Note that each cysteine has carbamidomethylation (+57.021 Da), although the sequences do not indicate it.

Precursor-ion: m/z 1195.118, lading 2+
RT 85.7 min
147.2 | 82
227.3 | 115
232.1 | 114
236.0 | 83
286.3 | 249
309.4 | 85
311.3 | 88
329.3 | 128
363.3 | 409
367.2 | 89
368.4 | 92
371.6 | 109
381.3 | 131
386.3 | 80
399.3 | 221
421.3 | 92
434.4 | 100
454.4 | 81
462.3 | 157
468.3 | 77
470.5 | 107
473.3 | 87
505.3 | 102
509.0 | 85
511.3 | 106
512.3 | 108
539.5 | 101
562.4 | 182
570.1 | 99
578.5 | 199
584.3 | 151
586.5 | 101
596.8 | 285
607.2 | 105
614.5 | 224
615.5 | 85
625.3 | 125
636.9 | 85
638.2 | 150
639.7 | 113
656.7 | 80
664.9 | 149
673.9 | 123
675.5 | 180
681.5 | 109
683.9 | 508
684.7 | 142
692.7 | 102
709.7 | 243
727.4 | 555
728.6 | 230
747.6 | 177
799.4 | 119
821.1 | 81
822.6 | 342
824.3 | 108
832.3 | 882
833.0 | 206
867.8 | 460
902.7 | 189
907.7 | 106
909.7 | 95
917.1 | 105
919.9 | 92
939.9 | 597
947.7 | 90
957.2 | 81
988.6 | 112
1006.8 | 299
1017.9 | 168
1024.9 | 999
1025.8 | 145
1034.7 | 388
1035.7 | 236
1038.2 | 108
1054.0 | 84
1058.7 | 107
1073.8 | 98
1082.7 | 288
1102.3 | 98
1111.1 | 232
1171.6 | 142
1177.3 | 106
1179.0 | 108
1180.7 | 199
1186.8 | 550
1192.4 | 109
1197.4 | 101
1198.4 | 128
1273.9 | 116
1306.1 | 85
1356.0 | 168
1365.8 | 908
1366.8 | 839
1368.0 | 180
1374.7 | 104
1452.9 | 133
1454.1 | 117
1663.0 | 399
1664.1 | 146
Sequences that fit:
1. ILDGIGSAPLSPPHPDFIQAMGR - almost certain, 99%
Modifications: none; Elemental formula: C107H169N29O31S; Theoretical neutral mass: 2388.2260 Da; Share of listed intensity explained: 47%; Bonds covered: 14 of 22; Protein: Methenyltetrahydromethanopterin cyclohydrolase (mch, A0A1P8QVI0); Taxon: Methylorubrum extorquens; Measured neutral mass: 2388.221 Da; Order not shown by the fragments: D3-G4, G6-S7, P9-S11, P15-D16, G22-R23
What each peak is: 227.3 (b(2)), 232.1 (y(2)), 363.3 (y(3)), 381.3 (b(4)-18), 399.3 (b(4)), 434.4 (y(4)), 512.3 (b(5)), 562.4 (y(5)), 675.5 (y(6)), 727.4 (b(8)), 822.6 (y(7)), 832.3 (y(15)(2+)), 867.8 (y(16)(2+)), 909.7 (a(10)), 939.9 (y(18)(2+)), 1006.8 (b(11)-18), 1024.9 (y(20)(2+) or b(11)), 1034.7 (y(9)), 1035.7 (y(9) isotope), 1171.6 (y(10)), 1356.0 (b(14)), 1365.8 (y(12)), 1366.8 (y(12) isotope), 1452.9 (y(13) or b(15)), 1663.0 (y(15)), 1664.1 (y(15) isotope)

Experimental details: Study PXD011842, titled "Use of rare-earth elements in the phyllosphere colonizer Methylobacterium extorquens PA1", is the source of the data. Derived from Methylorubrum extorquens PA1. Sample details: strain: PA1; material: bacterial cells. Cleaved with trypsin. Mass spectrometer Orbitrap Fusion, fragmentation HCD. Fragment masses are of low resolution, good to about 0.5 m/z.